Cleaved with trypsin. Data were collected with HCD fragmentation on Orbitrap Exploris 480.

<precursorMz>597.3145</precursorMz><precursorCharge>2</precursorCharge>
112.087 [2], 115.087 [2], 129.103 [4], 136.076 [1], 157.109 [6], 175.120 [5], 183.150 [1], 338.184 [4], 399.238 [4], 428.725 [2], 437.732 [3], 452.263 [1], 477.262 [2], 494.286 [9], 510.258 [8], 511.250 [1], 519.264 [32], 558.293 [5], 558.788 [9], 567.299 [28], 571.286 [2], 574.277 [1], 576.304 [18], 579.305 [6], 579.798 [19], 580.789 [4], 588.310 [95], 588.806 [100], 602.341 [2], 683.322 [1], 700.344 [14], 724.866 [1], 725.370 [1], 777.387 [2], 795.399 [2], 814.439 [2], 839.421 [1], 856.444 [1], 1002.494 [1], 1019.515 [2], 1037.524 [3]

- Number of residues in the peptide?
  The peptide has 8 residues.

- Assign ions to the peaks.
  parent-NH3^2 = 588.806, parent-H2O^2 = 588.310, y7^2 = 519.264, b5 = 700.344, y3 = 494.286, b7^2 = 510.258, y1-H2O = 157.109, y1 = 175.120, y2 = 338.184, b3 = 399.238, y7 = 1037.524, b7 = 1019.515, b6^2 = 428.725, immonium R-NH3 = 112.087, y5 = 795.399, y3-NH3 = 477.262, y5-H2O = 777.387, b6-NH3 = 839.421, b7-NH3 = 1002.494, immonium Y = 136.076, b5-NH3 = 683.322, b6 = 856.444

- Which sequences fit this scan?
  RIEWDRYR (prob. 99%)